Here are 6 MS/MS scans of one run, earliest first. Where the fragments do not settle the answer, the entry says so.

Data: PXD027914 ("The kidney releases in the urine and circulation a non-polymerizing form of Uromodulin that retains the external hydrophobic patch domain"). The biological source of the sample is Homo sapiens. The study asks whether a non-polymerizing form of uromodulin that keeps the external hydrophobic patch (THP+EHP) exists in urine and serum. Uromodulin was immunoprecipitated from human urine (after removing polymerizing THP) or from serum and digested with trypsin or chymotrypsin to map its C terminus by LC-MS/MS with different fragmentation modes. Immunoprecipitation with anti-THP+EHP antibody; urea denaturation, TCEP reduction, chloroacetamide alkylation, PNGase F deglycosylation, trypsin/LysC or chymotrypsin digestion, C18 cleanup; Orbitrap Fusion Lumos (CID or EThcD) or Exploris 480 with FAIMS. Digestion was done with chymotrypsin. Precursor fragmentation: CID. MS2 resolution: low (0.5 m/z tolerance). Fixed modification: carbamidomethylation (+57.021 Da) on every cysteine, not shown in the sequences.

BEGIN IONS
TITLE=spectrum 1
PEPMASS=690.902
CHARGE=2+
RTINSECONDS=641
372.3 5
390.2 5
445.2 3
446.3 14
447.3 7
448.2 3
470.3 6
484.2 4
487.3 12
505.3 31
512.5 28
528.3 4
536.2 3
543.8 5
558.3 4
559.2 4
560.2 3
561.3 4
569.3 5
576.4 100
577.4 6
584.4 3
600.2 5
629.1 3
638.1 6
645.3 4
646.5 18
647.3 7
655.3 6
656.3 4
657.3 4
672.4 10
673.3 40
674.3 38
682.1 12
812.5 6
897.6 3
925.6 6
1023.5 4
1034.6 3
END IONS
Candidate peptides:
1) VNNKISKIHEKA - strong
Modified residues: none; Calculated monoisotopic mass: 1379.7885 Da; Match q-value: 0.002; Residues whose order the peaks leave open: V1-N2, N3-K4, S6-I8, E10-K11
What each peak is: {"646.5": "b11++", "682.1": "precursor-H2O++", "925.6": "y8+", "812.5": "y7+", "569.3": "b5+", "484.2": "y4+", "584.4": "y10++", "897.6": "b8+", "1034.6": "b9+"}

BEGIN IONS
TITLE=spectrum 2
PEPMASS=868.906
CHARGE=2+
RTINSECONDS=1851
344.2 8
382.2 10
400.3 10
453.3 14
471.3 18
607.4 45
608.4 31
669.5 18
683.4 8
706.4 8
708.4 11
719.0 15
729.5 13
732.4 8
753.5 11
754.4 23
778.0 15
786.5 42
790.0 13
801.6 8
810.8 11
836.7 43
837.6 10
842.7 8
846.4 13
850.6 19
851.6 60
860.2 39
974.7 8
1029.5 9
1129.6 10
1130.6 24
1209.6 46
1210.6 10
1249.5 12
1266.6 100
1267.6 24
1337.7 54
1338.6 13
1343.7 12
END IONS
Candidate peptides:
1) SAAAVAGPEM(ox)QTGRNNF - very strong
Modified residues: oxidation on M10; Calculated monoisotopic mass: 1735.7948 Da; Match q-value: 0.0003; Residues whose order the peaks leave open: S1-A2, P8-E9, M10-Q11, G13-R14
What each peak is: {"1266.6": "y11+", "1337.7": "y12+", "1209.6": "y10+", "607.4": "y5+", "786.5": "b16++", "860.2": "precursor-H2O++", "1267.6": "y11+ iso1", "1130.6": "b12+", "754.4": "b9+", "669.5": "y12++", "471.3": "b6+", "719.0": "y13++", "453.3": "b6-H2O+", "1338.6": "y12+ iso1", "790.0": "y15++", "729.5": "b15++", "1343.7": "b14+", "1249.5": "y11-NH3+", "708.4": "y6+", "400.3": "b5+", "382.2": "b5-H2O+", "1210.6": "y10+ iso1", "1029.5": "b11+"}

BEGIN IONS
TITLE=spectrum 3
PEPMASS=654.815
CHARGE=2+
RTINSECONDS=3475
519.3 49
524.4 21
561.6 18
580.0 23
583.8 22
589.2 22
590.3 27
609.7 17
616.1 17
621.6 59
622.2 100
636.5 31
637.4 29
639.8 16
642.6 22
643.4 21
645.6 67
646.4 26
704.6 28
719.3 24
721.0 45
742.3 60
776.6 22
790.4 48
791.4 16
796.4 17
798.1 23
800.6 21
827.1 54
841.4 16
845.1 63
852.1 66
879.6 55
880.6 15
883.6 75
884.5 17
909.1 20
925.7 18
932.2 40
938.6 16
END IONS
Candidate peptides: no reliable match

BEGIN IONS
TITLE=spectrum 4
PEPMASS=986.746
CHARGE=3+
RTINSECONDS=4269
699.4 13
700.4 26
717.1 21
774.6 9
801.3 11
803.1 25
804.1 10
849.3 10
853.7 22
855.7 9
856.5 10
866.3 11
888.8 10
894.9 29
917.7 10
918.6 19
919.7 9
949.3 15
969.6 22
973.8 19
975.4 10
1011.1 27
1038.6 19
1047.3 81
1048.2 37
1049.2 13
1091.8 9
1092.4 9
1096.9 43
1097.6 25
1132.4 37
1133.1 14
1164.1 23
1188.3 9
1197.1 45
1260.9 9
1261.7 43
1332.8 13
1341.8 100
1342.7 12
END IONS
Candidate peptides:
1) NYCEEAVEEETGDGLDEDSDRAIEGR - strong
Modified residues: only the fixed ones; Calculated monoisotopic mass: 2957.2105 Da; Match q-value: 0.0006; Residues whose order the peaks leave open: N1-E5, G14-R26
What each peak is: {"1047.3": "y19++", "1096.9": "y20++", "1132.4": "y21++", "803.1": "y15++", "853.7": "y16++", "717.1": "y13++", "866.3": "b7+", "849.3": "b7-NH3+ or b15++", "774.6": "y14++"}

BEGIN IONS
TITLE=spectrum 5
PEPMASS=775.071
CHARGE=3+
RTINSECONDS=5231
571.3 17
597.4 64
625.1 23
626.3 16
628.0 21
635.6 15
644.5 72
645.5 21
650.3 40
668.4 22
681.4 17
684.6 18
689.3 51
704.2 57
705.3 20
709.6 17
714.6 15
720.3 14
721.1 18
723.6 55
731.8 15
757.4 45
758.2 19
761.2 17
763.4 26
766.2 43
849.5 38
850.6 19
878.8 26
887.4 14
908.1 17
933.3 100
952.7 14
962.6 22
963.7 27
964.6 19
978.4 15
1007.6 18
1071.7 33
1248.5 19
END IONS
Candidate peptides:
1) RTMSEVGGSVEDLIAKGPVSKY - strong
Modified residues: none; Calculated monoisotopic mass: 2322.1889 Da; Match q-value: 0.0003; Residues whose order the peaks leave open: R1-T2, M3-V6, G8-D12, A15-K16, G17-S20
What each peak is: {"704.2": "b6+", "689.3": "y20+++", "650.3": "y6+", "849.5": "y8+", "1071.7": "b21++", "625.1": "b12++", "962.6": "y9+", "705.3": "b6+ iso1", "1248.5": "b12+", "850.6": "y8+ iso1", "1007.6": "b20++", "681.4": "b13++", "761.2": "b7+", "887.4": "b9-H2O+"}

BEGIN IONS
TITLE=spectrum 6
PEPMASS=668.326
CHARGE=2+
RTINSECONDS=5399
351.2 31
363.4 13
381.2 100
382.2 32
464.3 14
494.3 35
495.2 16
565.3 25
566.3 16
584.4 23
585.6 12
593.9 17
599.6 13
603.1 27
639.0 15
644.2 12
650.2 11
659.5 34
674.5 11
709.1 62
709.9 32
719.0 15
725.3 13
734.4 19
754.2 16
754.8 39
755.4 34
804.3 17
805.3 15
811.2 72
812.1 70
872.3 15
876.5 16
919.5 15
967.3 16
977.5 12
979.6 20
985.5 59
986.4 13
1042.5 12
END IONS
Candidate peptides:
1) DGAN(deam)TSDPLLGKF - strong
Modified residues: deamidation on N4; Calculated monoisotopic mass: 1334.6354 Da; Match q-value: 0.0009; Residues whose order the peaks leave open: D1-N4, S6-D7, P8-L9, K12-F13
What each peak is: {"985.5": "b10+", "659.5": "precursor-H2O++", "351.2": "y3+", "876.5": "y8+", "967.3": "b10-H2O+", "872.3": "b9+", "464.3": "y4+", "986.4": "b10+ iso1", "1042.5": "b11+", "644.2": "b7-H2O+", "977.5": "y9+", "674.5": "y6+"}